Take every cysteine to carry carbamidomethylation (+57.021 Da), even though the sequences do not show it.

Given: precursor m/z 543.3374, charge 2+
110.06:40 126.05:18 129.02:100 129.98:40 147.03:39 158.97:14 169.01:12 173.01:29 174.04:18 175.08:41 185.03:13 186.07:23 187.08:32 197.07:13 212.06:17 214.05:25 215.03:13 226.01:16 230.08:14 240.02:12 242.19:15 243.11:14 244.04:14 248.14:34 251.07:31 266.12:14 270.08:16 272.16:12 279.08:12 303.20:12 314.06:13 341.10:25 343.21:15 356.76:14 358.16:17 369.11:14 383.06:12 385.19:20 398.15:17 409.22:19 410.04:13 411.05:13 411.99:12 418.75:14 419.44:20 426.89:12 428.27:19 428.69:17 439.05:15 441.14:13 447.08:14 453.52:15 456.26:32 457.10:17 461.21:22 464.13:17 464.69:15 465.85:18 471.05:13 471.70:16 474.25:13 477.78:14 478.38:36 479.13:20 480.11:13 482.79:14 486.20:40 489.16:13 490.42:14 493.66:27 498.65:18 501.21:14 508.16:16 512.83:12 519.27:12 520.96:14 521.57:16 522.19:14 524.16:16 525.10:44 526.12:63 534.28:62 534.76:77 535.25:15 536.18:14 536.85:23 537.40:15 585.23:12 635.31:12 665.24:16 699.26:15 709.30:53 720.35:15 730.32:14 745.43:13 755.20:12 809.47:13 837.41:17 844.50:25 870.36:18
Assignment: KGLVQALQTK
Chance of being right: 0.70
Precursor neutral mass: 1084.660 Da
Explained peaks:
mz,ion
129.02,y1-H2O+
147.03,y1+
169.01,b2-NH3+
186.07,b2+
248.14,y2+
398.15,b4+
489.16,y4+
526.12,b5+
534.28,prec-H2O++

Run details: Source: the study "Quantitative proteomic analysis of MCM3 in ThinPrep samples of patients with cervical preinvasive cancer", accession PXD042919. Material from Homo sapiens was analysed. Recorded for this sample: material: cervical cytology cells (ThinPrep liquid-based sample); method: Orbitrap Fusion Lumos, DDA. Digestion was done with trypsin. MS2 resolution: low (0.5 m/z tolerance).